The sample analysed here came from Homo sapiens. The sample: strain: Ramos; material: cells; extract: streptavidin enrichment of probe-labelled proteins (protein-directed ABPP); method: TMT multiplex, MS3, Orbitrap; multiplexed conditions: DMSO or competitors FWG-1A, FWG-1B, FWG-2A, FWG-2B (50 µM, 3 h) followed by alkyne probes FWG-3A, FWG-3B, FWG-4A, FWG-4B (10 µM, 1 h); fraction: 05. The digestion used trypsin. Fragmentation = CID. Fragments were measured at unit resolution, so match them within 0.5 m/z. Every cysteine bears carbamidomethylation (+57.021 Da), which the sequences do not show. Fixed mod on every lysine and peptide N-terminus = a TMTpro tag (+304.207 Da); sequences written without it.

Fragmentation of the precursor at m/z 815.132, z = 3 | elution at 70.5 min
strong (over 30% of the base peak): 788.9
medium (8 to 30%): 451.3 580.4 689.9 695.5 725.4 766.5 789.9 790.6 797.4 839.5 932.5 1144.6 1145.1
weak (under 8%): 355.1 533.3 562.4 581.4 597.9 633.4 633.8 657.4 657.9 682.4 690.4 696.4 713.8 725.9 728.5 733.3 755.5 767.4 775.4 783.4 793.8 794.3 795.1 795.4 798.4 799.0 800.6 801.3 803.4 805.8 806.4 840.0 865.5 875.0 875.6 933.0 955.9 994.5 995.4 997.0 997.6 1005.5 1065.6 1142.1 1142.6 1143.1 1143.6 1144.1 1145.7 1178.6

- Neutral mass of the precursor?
  In daltons, 2442.374, from (m/z − 1.00728) × 3.

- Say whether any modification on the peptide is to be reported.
  The answer is no.

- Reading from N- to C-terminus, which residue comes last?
  That is lysine (K).

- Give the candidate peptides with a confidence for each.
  {"EAGKEAALAEVADEK": "99%"}

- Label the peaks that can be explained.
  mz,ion
451.3,y1 +K
580.4,y2 +E
695.5,y3 +D
766.5,y4 +A
865.5,y5 +V
994.5,y6 +E
1065.6,y7 +A
533.3,y7++
1178.6,y8 +L
633.4,b7++
689.9,b8++ +L
839.5,b11++ +AEV
875.0,b12++ +A
725.4,y11++ or b9++
932.5,b13++ or y12-H2O++
581.4,y2 isotope
696.4,y3 isotope
767.4,y4 isotope
995.4,y6 isotope

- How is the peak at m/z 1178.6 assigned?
  Ion: y8. m/z: 1178.6. Corresponds to the last 8 residues (LAEVADEK), charge 1+.

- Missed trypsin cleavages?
  Missed after K4; count 1.